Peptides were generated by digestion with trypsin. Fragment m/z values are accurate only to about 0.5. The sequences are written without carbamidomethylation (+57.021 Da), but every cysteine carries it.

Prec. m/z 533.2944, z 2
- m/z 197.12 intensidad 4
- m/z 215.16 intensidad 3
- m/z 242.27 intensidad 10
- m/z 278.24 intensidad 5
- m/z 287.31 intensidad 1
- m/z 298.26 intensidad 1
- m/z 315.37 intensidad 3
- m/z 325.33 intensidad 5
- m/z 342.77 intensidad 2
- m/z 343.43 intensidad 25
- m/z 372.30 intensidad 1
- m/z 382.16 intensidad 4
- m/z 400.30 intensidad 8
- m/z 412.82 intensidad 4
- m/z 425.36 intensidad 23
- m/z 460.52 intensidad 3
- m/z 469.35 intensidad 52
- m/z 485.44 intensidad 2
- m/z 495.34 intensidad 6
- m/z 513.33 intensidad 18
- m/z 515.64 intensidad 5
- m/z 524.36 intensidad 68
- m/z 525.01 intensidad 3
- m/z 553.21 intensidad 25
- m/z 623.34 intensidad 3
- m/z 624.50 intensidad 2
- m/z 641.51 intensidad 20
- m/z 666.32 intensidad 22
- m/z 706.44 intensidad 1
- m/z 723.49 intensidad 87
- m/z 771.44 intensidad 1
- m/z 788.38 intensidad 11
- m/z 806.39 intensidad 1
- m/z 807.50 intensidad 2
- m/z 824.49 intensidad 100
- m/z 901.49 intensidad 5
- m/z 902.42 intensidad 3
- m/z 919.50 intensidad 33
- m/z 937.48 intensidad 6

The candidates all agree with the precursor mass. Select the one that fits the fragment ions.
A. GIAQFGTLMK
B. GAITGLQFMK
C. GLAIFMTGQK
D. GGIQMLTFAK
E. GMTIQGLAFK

Option B.

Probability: 99%
Annotation: b3 = 242.27, y2 = 278.24, a4 = 315.37, b4-H2O = 325.33, b4 = 343.43, b5-H2O = 382.16, b5 = 400.30, y7^2+ = 412.82, y3 = 425.36, y8^2+ = 469.35, a6 = 485.44, b6-H2O = 495.34, b6 = 513.33, prec-H2O^2+ = 524.36, y4 = 553.21, b7-H2O = 623.34, b7 = 641.51, y5 = 666.32, y6 = 723.49, b8-NH3 = 771.44, b8 = 788.38, y7 = 824.49, b9-H2O = 901.49, b9 = 919.50, y8 = 937.48